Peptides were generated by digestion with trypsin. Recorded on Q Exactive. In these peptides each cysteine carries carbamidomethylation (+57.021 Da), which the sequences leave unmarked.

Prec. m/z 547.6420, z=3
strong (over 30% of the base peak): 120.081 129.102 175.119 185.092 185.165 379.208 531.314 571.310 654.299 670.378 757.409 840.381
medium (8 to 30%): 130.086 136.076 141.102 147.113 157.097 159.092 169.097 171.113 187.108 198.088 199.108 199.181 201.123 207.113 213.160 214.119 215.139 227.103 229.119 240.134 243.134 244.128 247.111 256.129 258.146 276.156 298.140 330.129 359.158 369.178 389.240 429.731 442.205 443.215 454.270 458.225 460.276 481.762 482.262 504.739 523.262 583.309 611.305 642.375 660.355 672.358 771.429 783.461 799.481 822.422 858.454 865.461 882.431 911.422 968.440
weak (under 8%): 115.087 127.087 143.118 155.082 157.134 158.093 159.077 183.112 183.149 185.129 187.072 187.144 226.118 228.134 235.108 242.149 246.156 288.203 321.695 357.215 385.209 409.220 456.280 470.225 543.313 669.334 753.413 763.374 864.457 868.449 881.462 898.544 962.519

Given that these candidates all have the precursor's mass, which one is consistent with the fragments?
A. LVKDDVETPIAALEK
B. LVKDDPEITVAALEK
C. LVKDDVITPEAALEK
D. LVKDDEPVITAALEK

The answer is C, LVKDDVITPEAALEK. b and y ions with a match: 9 for A, 8 for B, 15 for C and 8 for D.

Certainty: near certain
Peak assignments: {"129.102": "y1-18", "130.086": "y1-17", "147.113": "y1", "185.165": "a2", "213.160": "b2", "258.146": "y2-18", "276.156": "y2", "298.140": "internal PEA", "330.129": "internal DDV", "359.158": "internal KDD", "369.178": "internal PEAA", "379.208": "y7(2+)", "385.209": "internal EAAL", "389.240": "y3", "429.731": "y8(2+)", "443.215": "internal DDVI", "456.280": "b4", "458.225": "internal VKDD", "460.276": "y4", "482.262": "internal PEAAL", "531.314": "y5", "543.313": "a5", "571.310": "b5", "611.305": "internal PEAALE", "660.355": "y6", "670.378": "b6", "757.409": "y7", "783.461": "b7", "858.454": "y8"}